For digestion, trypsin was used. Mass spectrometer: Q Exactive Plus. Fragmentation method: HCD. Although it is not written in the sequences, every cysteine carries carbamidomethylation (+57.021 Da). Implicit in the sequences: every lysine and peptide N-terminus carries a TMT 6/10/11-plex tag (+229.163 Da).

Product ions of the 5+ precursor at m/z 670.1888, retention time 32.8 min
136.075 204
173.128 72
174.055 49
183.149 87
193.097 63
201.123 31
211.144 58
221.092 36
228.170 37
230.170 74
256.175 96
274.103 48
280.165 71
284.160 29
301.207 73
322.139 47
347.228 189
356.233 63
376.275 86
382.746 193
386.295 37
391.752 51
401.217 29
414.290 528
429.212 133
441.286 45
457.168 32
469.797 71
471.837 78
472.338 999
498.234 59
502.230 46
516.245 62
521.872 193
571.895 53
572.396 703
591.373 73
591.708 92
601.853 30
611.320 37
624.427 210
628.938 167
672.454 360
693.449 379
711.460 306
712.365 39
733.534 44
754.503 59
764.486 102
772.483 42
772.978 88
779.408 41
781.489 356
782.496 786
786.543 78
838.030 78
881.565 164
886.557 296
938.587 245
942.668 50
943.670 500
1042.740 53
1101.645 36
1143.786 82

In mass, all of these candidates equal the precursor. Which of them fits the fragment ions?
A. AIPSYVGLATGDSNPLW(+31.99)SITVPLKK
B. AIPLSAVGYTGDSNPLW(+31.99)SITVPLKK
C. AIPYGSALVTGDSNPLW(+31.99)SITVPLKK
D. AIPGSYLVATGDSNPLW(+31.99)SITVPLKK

Result: B, AIPLSAVGYTGDSNPLW(+31.99)SITVPLKK. Matching the b and y ions to the spectrum gives 17 for A, 22 for B, 17 for C and 17 for D.

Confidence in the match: 0.90
Peak labels: {"immonium Y": 136.075, "LS-28 internal": 173.128, "IP-28 internal": 183.149, "GY-28 internal": 193.097, "LS internal": 201.123, "IP internal": 211.144, "GY internal": 221.092, "intact tag": 230.170, "TGD internal": 274.103, "b1": 301.207, "GYT internal": 322.139, "y1": 376.275, "a2": 386.295, "b2": 414.290, "PLW(+31.99) internal": 429.212, "y4^2": 472.338, "PLW(+31.99)S internal": 516.245, "y5^2": 521.872, "y6^2": 572.396, "y11^3": 591.373, "y11^3 isotope": 591.708, "b4": 624.427, "y7^2": 628.938, "y8^2": 672.454, "b5-18": 693.449, "b5": 711.460, "y2": 733.534, "a6": 754.503, "b6-18": 764.486, "y9-18^2": 772.483, "y9-17^2": 772.978, "y9^2": 781.489, "b6": 782.496, "y10^2": 838.030, "b7": 881.565, "y11^2": 886.557, "b8": 938.587, "y4": 943.670, "y5": 1042.740, "b9": 1101.645, "y6": 1143.786}